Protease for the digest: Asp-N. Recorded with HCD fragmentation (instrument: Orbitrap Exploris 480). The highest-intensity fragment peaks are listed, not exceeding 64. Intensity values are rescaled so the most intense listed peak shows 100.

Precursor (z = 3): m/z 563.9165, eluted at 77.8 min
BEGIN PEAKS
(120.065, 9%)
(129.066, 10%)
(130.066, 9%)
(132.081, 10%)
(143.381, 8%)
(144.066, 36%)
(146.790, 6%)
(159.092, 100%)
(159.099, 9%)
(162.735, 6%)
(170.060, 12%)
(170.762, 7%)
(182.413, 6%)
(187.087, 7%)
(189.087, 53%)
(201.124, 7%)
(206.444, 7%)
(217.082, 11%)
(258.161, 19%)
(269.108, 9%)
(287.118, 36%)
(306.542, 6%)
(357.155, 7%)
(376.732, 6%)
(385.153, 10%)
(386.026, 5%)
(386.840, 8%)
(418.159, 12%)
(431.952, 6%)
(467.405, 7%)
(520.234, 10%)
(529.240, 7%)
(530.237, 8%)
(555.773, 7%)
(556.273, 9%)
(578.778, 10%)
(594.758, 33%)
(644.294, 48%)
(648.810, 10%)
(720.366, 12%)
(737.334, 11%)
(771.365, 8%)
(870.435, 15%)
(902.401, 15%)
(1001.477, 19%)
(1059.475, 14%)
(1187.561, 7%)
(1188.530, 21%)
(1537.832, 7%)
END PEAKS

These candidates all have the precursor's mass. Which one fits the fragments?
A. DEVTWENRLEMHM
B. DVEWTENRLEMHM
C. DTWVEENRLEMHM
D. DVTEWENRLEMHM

Chosen: C (DTWVEENRLEMHM).

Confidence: very high
Identified fragments:
159.09 imm W
189.09 a2+
217.08 b2+
269.11 y2-H2O+
287.12 y2+
385.15 b3-H2O+
418.16 y3+
529.24 int. EENR
530.24 y8++
594.76 y9++
644.29 y10++
737.33 y11++
1059.48 y8+
1188.53 y9+